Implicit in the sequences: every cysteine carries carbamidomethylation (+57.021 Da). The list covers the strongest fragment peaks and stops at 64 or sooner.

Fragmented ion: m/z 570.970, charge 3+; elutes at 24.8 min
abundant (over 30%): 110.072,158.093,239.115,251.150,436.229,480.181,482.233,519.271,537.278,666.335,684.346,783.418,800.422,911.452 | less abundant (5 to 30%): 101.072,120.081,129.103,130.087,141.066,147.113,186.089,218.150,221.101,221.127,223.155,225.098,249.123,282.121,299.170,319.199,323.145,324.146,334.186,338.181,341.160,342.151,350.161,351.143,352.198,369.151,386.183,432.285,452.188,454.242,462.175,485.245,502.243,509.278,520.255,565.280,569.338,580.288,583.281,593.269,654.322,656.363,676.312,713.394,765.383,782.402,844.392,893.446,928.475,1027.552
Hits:
1. NAIHTFVQSGSHLTAK	99%
Theoretical neutral mass: 1709.8849 Da
Bonds covered: 14 of 15
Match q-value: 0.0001
Measured neutral mass: 1709.888 Da
Peak identities:
ion	m/z
imm. H	110.072
y8	800.422
internal IH	251.150
b5	537.278
b4	436.229
b6	684.346
y9-NH3	911.452
b6-H2O	666.335
b7	783.418
b5-H2O	519.271
internal HT	239.115
a2	158.093
b2	186.089
y3	319.199
internal TF-CO	221.127
y4	432.285
internal SGSH	369.151
y7	713.394
imm. F	120.081
y6	656.363
internal IH-CO	223.155
internal GSH	282.121
y1-H2O	129.103
b3	299.170
b5-NH3	520.255
y8-H2O	782.402
y1	147.113
y5	569.338
y9	928.475
internal IHT-H2O	334.186
y2	218.150
internal HTF	386.183
y1-NH3	130.087
internal IHT	352.198
internal TF	249.123
imm. Q	101.072
y14^3	509.278
internal SHL	338.181
internal SH	225.098
b8-H2O	893.446
y10	1027.552

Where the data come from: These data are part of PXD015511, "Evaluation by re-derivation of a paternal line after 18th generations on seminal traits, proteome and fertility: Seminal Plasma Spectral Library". Sample species: Oryctolagus cuniculus. Conditions of this sample: strain: paternal line R; material: seminal plasma; extract: 1D SDS-PAGE gel slices, in-gel trypsin digest. Enzymatic digestion was performed using trypsin. MS instrument: TripleTOF 5600.